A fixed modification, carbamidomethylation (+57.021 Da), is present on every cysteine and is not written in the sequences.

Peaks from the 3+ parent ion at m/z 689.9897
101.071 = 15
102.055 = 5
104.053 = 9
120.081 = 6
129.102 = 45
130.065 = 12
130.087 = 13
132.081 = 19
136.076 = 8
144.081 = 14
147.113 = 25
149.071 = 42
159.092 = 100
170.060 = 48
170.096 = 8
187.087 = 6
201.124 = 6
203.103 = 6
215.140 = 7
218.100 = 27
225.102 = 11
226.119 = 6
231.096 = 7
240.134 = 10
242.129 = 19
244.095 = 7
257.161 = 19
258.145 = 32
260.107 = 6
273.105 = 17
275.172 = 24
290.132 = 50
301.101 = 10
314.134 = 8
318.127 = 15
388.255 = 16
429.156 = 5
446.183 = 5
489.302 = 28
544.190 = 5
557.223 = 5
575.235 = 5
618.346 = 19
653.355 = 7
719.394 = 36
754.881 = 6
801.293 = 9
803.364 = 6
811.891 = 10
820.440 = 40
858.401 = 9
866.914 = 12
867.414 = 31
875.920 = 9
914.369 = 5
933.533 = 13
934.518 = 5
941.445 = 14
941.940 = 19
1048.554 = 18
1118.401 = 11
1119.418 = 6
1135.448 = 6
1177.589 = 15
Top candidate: WMQDSDKEDLTTETLQK (99%)
Modified residues: none | Monoisotopic mass: 2066.9467 Da | Precursor mass error: +0.3 ppm | Cleavages seen: 14 of 16 | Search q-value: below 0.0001
Annotation:
101.071  immonium Q
102.055  immonium E
104.053  immonium M
129.102  y1-H2O
130.087  y1-NH3
147.113  y1
159.092  immonium W
203.103  internal-TT
215.140  internal-LT
231.096  internal-TE
244.095  internal-QD
257.161  y2-H2O
258.145  y2-NH3
260.107  internal-MQ
275.172  y2
290.132  a2
318.127  b2
388.255  y3
429.156  b3-NH3
446.183  b3
489.302  y4
544.190  b4-NH3
618.346  y5
653.355  y11 2+
719.394  y6
811.891  y14 2+
820.440  y7
866.914  y15-H2O 2+
867.414  y15-NH3 2+
875.920  y15 2+
933.533  y8
941.445  y16 2+
941.940  y16 2+ isotope
1048.554  y9
1118.401  b9-NH3
1135.448  b9
1177.589  y10

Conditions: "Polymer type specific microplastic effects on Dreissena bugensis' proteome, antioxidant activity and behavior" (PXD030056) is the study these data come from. Sample from Dreissena rostriformis bugensis. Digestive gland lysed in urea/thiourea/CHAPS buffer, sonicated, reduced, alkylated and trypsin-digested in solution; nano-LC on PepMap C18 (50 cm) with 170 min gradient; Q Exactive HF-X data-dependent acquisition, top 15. Proteins were proteolysed with trypsin. Recorded on Q Exactive HF-X.